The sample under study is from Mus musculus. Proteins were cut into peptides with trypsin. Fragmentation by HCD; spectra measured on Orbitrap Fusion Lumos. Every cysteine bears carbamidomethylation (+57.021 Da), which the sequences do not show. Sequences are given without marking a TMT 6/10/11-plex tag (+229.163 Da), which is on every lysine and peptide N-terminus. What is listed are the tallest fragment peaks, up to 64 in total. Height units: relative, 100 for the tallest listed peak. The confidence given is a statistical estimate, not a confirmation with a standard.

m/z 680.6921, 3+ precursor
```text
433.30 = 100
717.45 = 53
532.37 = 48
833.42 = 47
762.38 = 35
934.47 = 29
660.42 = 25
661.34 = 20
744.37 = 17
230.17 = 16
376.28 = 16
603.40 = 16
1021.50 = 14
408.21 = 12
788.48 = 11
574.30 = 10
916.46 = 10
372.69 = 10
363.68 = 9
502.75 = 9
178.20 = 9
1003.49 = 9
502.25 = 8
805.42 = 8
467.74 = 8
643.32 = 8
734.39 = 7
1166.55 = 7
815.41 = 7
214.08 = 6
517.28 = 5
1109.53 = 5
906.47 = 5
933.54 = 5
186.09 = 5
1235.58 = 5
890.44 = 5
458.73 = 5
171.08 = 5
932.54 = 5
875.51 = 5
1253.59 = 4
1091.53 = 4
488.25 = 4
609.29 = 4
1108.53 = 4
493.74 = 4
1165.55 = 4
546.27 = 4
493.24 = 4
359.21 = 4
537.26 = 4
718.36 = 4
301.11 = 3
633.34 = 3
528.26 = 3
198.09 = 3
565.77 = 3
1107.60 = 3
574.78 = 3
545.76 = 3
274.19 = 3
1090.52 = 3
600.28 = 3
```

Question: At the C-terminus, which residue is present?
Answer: K, that is, lysine.

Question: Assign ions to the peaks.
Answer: 376.28 (y1), 433.30 (y2), 532.37 (y3), 603.40 (y4), 660.42 (y5), 717.45 (y6), 788.48 (y7), 875.51 (y8), 932.54 (y9), 359.21 (b1), 517.28 (b3), 574.30 (b4), 661.34 (b5), 762.38 (b6), 833.42 (b7), 934.47 (b8), 1021.50 (b9), 1108.53 (b10), 1165.55 (b11), 643.32 (b5-H2O), 744.37 (b6-H2O), 815.41 (b7-H2O), 916.46 (b8-H2O), 1003.49 (b9-H2O), 1090.52 (b10-H2O), 633.34 (a5), 734.39 (a6), 805.42 (a7), 906.47 (a8), 186.09 (AGG internal), 230.17 (intact tag), 933.54 (y9 13C), 1109.53 (b10 13C)

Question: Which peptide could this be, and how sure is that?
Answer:
1. EGTGSTATSSGSAGGAVGK 99%

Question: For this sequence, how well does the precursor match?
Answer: Error +0.4 ppm vs. calculated m/z 680.6918.

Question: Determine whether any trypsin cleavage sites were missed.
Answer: Missed cleavages: none.

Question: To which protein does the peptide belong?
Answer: Eukaryotic translation initiation factor 3 subunit H (Eif3h, Q91WK2), residues 6 to 24 (other genes whose proteins hold it: 1).